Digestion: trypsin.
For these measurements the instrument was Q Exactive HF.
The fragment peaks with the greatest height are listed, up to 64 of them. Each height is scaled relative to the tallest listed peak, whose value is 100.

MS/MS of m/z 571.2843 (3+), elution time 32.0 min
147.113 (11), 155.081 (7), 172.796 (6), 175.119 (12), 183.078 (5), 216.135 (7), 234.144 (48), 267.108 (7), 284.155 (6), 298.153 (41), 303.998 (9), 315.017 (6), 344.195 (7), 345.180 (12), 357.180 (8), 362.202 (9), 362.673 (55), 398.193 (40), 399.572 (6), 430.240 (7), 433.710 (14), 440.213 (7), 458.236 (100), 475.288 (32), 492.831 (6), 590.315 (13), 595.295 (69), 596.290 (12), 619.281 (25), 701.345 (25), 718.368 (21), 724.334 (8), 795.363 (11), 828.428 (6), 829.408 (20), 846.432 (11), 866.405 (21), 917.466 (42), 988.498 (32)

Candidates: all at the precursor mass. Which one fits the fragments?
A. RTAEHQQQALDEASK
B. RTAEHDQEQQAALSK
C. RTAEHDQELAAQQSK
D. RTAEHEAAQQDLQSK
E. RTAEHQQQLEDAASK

D, that is, RTAEHEAAQQDLQSK. Looking at matched b and y ions, we get 5 for A, 5 for B, 6 for C, 19 for D and 5 for E.

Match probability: 99%
Annotation:
ion	m/z
b4	458.236
b5	595.295
b6(2+)	362.673
y2	234.144
y8	917.466
b5(2+)	298.153
b7(2+)	398.193
y9	988.498
y4	475.288
b11(2+)	619.281
y6-17	701.345
y6	718.368
b8	866.405
y7-17	829.408
b8(2+)	433.710
y5	590.315
y3-17	345.180
b7	795.363
y1	147.113
y7	846.432
y3	362.202
b6	724.334
y3-18	344.195
a4	430.240
y2-18	216.135
int. EH	267.108
y7-18	828.428